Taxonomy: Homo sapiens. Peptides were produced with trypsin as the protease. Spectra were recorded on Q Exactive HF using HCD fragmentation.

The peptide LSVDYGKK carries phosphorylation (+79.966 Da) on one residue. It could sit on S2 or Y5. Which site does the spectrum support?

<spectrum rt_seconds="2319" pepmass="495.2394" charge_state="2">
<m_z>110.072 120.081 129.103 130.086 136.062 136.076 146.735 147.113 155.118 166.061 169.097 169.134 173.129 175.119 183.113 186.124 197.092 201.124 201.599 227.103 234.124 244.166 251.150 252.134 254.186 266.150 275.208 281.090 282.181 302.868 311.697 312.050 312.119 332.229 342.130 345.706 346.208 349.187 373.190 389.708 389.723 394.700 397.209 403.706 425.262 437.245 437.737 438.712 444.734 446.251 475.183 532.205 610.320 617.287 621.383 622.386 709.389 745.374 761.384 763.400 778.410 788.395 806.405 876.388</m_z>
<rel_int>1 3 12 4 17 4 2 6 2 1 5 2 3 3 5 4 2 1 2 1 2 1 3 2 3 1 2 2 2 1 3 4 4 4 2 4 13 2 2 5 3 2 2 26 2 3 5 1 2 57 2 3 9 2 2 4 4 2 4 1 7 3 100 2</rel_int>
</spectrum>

Modification site S2, peptide LS(+79.97)VDYGKK. Take b2 at 281.090, y5 at 610.320 and y6 at 709.389: this evidence fits S2 and not Y5.

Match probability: 0.99
Marked peaks:
| m/z | ion |
|---|---|
| 446.251 | precursor-H3PO4++ |
| 129.103 | y1-H2O |
| 610.320 | y5 |
| 778.410 | y7-H3PO4 |
| 147.113 | y1 |
| 183.113 | b2-H3PO4 |
| 389.708 | y7-H3PO4++ |
| 709.389 | y6 |
| 332.229 | y3 |
| 136.076 | imm Y |
| 130.086 | y1-NH3 |
| 397.209 | b4-H3PO4 |
| 349.187 | int(YGK) |
| 281.090 | b2 |
| 275.208 | y2 |
| 876.388 | y7 |
| 282.181 | b3-H3PO4 |